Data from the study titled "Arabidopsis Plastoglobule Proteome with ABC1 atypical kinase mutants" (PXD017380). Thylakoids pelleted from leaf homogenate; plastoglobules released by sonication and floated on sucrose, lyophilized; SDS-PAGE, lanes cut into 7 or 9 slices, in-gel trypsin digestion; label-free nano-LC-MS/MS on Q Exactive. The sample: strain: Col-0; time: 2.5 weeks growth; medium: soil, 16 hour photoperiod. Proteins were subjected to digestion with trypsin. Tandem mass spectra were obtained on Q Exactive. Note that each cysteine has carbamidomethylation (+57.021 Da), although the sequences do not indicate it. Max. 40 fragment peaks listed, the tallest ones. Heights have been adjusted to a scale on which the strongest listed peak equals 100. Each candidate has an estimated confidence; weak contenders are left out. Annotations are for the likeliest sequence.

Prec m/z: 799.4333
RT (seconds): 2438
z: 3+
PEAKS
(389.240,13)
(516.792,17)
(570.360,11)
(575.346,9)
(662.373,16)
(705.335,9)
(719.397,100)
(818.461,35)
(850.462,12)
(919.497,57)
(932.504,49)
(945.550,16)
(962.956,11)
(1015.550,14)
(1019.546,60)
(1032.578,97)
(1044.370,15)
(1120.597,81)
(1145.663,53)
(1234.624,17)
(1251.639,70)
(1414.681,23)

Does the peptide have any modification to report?
The answer is no.

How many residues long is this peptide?
22 amino acid residues.

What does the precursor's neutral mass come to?
Taking the proton mass 1.00728 off the m/z and then multiplying by 3 gives 2395.278 Da.

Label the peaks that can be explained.
389.240 [y(3) +IEK]; 575.346 [y(5) +SV]; 662.373 [y(6) +S]; 719.397 [y(7) +G]; 818.461 [y(8) +V]; 932.504 [y(9) +N]; 1019.546 [y(10) +S]; 1120.597 [y(11) +T]; 1251.639 [y(12) +M]; 919.497 [b(8)]; 1032.578 [b(9) +L]; 516.792 [b(9)++]; 1145.663 [b(10) +I]; 1234.624 [y(12)-NH3]; 1015.550 [b(9)-NH3]

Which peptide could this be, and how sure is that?
* TVDFKNTLLIMTSNVGSSVIEK | 0.99

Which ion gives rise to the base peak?
Ion: y(7). m/z: 719.397. Corresponds to the last 7 residues (GSSVIEK), charge 1+.